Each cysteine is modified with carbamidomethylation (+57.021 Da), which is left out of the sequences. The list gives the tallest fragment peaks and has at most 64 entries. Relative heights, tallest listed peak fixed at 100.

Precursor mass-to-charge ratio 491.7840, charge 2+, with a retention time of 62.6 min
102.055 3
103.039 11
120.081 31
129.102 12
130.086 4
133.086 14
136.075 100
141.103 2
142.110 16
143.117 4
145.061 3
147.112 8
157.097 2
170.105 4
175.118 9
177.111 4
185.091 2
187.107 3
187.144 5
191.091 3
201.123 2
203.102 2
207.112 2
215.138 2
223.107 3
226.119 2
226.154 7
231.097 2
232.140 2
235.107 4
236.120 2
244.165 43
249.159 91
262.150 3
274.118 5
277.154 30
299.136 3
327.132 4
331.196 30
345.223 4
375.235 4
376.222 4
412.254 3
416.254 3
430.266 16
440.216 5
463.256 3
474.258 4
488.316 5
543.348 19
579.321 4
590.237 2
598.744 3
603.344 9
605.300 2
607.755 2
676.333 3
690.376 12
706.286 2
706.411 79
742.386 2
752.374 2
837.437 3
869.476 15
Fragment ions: 147.112 is y1, 244.165 is y2, 331.196 is y3, 430.266 is y4, 543.348 is y5, 706.411 is y6, 869.476 is y7, 277.154 is b2, 440.216 is b3, 129.102 is y1-18, 130.086 is y1-17, 226.154 is y2-18, 412.254 is y4-18, 249.159 is a2, 157.097 is internal SP-28, 185.091 is internal SP, 187.107 is internal VS, 299.136 is internal YY-28, 327.132 is internal YY, 376.222 is internal YIV, 463.256 is internal YIVS, 136.075 is Y immonium
Call: LYYIVSPK (99%)
PTMs: none; Formula: C49H75N9O12; Calculated monoisotopic mass: 981.5535 Da; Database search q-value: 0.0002; Observed mass: 981.553 Da
Apparently also in the isolation window: GSFSDIISR, 2+, precursor 491.25. Ions: 145.061 is b2, 175.118 is y1, 262.150 is y2, 375.235 is y3, 488.316 is y4, 603.344 is y5, 690.376 is y6

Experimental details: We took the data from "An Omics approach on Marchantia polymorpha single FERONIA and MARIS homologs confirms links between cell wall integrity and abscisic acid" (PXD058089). The sample derives from Marchantia polymorpha. Experimental condition: run type: fraction series; material: thallus with rhizoids; pooled conditions: Tak-1, Tak-2, Mpfer-1, Mpmri-1; extract: strong cation exchange fractionation; fraction: SCX fraction 6. Digested with trypsin. Run on Q Exactive Plus, fragmented with HCD.